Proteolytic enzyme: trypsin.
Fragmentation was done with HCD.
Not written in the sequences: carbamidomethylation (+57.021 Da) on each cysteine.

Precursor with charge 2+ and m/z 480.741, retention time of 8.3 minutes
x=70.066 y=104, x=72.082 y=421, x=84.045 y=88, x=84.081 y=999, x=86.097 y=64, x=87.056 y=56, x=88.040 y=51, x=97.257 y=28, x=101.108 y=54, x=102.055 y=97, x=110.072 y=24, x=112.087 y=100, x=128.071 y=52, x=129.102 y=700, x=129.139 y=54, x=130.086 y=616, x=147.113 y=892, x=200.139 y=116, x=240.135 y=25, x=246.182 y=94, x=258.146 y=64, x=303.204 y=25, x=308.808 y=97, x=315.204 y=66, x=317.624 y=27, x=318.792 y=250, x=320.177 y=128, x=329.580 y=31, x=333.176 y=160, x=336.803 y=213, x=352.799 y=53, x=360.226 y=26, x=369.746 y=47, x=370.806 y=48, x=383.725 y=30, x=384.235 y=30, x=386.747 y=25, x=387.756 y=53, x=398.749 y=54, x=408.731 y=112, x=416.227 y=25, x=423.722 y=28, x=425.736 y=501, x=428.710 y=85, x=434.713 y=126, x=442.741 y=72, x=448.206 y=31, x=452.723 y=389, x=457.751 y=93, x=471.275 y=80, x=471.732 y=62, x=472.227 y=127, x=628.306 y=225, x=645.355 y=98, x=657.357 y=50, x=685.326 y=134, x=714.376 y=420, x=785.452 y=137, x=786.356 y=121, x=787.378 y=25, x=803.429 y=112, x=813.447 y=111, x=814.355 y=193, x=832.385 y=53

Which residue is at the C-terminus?
The residue is lysine (K).

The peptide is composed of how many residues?
Residues: 8.

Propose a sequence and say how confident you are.
NLREDGEK (confident)

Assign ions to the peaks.
y1 = 147.113, y3 = 333.176, y4 = 448.206, y7²⁺ = 423.722, b3 = 384.235, b5 = 628.306, b6 = 685.326, y1-H2O = 129.102, y1-NH3 = 130.086, y2-H2O = 258.146, a1 = 87.056, a2 = 200.139, precursor-H2O²⁺ = 471.732, precursor-NH3²⁺ = 472.227, imm E-H2O = 84.045, imm K-NH3 = 84.081, imm L/I = 86.097, imm D = 88.040, imm K = 101.108, imm E = 102.055, imm R-NH3 = 112.087

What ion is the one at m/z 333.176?
m/z: 333.176 | Ion: y3 | Description: the last 3 residues (GEK), charge 1+

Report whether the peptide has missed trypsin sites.
Missed cleavage count: 1; located after R3.

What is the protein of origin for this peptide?
Guanine nucleotide-binding protein G(i) subunit alpha-3 (GNAI3, P08754), residues 22 to 29; number of other genes with the same peptide: 2.

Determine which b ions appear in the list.
b3, b5 and b6.